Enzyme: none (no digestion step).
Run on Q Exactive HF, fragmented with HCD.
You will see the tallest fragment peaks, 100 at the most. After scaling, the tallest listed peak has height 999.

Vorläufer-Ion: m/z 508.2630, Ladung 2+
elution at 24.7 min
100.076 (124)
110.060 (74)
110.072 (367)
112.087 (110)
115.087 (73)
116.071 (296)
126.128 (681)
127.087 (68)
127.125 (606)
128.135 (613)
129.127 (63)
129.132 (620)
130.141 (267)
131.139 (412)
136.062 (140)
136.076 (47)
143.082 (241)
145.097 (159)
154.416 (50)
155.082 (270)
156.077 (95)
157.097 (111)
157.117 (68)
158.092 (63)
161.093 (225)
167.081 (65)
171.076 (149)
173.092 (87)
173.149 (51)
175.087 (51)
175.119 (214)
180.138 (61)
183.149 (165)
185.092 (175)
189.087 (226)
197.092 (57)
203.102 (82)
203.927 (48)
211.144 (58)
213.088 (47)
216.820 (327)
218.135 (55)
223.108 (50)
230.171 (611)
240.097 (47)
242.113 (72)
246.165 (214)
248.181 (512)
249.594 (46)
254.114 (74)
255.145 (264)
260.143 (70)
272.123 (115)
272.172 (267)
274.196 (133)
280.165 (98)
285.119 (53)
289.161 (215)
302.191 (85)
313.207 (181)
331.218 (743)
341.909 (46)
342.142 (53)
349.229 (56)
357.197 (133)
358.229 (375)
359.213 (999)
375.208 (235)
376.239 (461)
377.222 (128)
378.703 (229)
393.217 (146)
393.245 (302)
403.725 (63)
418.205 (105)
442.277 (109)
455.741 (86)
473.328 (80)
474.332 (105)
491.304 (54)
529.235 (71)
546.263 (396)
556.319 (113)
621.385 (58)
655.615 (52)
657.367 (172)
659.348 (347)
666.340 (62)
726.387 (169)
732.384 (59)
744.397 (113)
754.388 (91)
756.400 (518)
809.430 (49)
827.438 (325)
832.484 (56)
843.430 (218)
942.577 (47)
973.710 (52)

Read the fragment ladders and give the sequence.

The precursor at m/z 508.2630, charge 2+, has a neutral mass of 1014.511 Da.

y ions in order from the C-terminus, measured from water plus a proton (19.018):
y1 175.119: +156.101 = R
y2 289.161: +114.042 = N
y3 418.205: +129.044 = E
y4 546.263: +128.058 = Q
y5 659.348: +113.085 = L/I
y6 756.400: +97.052 = P
y7 843.430: +87.030 = S
Gap between the last y ion and the whole peptide (MH+): 172.09 = a gap consistent with A + T

Reading, N- to C-terminus: [gap 172.09]SPLQENR (unresolved stretches are given as masses). I and L are not distinguished.

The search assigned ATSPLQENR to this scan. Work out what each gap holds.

The gap of 172.09 is AT, calculated 172.085.
Peptide mass: 1014.509 Da (calculated).

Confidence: 99%
Peaks accounted for:
756.400	y6
546.263	y4
659.348	y5
155.082	b2-H2O
378.703	y6²⁺
843.430	y7
289.161	y2
175.119	y1
145.097	a2
112.087	immonium R-NH3
418.205	y3
173.092	b2
242.113	b3-H2O
529.235	y4-NH3
158.092	y1-NH3